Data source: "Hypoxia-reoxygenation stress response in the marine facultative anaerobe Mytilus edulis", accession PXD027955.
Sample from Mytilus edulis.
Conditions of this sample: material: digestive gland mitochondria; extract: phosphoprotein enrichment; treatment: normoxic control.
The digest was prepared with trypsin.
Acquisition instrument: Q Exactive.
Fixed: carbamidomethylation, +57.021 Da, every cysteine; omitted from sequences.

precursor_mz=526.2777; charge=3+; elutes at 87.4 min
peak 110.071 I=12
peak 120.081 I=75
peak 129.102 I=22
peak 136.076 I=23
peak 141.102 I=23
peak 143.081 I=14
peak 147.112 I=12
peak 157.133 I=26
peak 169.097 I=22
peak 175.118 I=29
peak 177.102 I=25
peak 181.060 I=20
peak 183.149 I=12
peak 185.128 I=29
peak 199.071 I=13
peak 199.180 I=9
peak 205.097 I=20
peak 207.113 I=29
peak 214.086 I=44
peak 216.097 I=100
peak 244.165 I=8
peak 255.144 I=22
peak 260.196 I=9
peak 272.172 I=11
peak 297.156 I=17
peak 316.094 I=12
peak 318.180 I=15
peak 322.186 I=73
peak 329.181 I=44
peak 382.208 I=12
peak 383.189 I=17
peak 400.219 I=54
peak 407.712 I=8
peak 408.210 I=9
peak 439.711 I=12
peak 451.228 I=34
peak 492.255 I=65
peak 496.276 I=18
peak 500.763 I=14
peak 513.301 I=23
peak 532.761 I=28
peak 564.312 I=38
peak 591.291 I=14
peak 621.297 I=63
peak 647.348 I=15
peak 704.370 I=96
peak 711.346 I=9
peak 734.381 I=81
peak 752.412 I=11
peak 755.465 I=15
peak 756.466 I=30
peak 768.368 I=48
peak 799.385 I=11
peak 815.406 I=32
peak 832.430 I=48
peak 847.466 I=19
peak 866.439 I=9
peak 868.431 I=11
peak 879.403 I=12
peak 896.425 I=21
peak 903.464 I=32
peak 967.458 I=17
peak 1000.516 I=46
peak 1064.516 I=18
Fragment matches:
* 175.12 = y1
* 322.19 = y2
* 451.23 = y3
* 564.31 = y4
* 711.35 = y5
* 768.37 = y6
* 896.43 = y7
* 967.46 = y8
* 1064.52 = y9
* 532.76 = y9²⁺
* 216.10 = b2
* 329.18 = b3
* 400.22 = b4
* 513.30 = b5
* 647.35 = y5-CH4SO
* 704.37 = y6-CH4SO
* 832.43 = y7-CH4SO
* 879.40 = y7-NH3
* 439.71 = y7-H2O²⁺
* 903.46 = y8-CH4SO
* 1000.52 = y9-CH4SO
* 500.76 = y9-CH4SO²⁺
* 199.07 = b2-NH3
* 382.21 = b4-H2O
* 383.19 = b4-NH3
* 496.28 = b5-NH3
* 297.16 = internal PAQ
* 120.08 = imm. F
ID: SQIAIPAQGM[Oxidation]IEFR (99%)
Molecular formula: C69H113N19O21S
Explained intensity: 55%
Bonds covered: 12 of 13
Observed mass: 1575.811 Da
Order not shown by the fragments: S1-Q2